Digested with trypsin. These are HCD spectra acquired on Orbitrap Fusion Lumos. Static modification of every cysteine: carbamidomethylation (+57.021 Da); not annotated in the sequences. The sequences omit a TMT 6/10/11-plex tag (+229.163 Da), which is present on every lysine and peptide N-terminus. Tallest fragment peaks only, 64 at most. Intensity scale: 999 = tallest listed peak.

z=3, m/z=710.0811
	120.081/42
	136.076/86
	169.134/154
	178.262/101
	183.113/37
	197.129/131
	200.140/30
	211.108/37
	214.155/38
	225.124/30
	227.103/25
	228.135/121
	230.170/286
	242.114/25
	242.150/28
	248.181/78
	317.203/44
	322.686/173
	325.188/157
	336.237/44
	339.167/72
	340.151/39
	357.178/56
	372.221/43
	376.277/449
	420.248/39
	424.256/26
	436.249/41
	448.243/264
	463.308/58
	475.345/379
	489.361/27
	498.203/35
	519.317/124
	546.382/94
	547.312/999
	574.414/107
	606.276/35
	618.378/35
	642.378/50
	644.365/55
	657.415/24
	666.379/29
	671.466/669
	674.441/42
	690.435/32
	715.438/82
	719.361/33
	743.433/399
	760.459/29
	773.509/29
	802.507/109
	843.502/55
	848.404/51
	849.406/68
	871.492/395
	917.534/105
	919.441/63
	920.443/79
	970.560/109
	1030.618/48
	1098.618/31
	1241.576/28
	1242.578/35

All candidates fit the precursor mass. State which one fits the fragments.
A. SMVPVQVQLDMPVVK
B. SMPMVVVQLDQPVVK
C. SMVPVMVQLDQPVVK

Best fit: A
Matched ions (b and y): 16 for A, 7 for B and 10 for C.

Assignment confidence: 0.99
Ion assignments:
- y1, 376.277
- y2, 475.345
- y3, 574.414
- y4, 671.466
- y4(2+), 336.237
- y5, 802.507
- y6, 917.534
- y7, 1030.618
- b1, 317.203
- b2, 448.243
- b3, 547.312
- b4, 644.365
- b5, 743.433
- b6, 871.492
- b7, 970.560
- b8, 1098.618
- a2, 420.248
- a3, 519.317
- a5, 715.438
- a6, 843.502
- int(VP-CO), 169.134
- int(VP), 197.129
- int(VQ-CO), 200.140
- int(QL-CO), 214.155
- int(VQ), 228.135
- int(QL), 242.150
- int(PVQ), 325.188
- int(QLD), 357.178
- int(VPVQ), 424.256
- tag ion, 230.170